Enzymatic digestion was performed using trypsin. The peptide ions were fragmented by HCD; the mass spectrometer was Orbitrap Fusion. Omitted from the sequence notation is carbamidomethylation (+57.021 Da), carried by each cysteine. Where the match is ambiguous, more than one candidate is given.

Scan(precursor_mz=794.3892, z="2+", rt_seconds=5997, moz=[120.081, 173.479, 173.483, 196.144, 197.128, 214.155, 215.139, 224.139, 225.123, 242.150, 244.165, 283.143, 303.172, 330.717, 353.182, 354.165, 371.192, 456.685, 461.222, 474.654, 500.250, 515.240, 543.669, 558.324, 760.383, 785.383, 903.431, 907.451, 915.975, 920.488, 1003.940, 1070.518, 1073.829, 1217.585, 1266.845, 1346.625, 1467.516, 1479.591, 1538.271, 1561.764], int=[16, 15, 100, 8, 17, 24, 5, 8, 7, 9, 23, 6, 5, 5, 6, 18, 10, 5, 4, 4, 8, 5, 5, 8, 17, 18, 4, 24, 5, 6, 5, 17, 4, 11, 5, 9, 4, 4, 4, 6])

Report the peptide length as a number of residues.
Its length is 13 residues.

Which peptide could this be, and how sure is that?
QIEFYFSDSNLPK
Reliability: 99%
Other possibilities: none in contention

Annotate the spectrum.
y(2) = 244.165; y(5) = 558.324; y(7) = 760.383; y(8) = 907.451; y(9) = 1070.518; y(10) = 1217.585; y(11) = 1346.625; b(2) = 242.150; b(3) = 371.192; b(2)-H2O = 224.139; b(2)-NH3 = 225.123; b(3)-H2O = 353.182; b(3)-NH3 = 354.165; b(4)-H2O = 500.250; a(2) = 214.155; precursor-H2O²⁺ = 785.383; immonium F = 120.081

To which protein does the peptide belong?
Lupus La protein (CHLRE_17g724200v5, A0A2K3CQH8), residues 16 to 28.

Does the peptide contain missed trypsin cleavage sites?
No missed cleavages.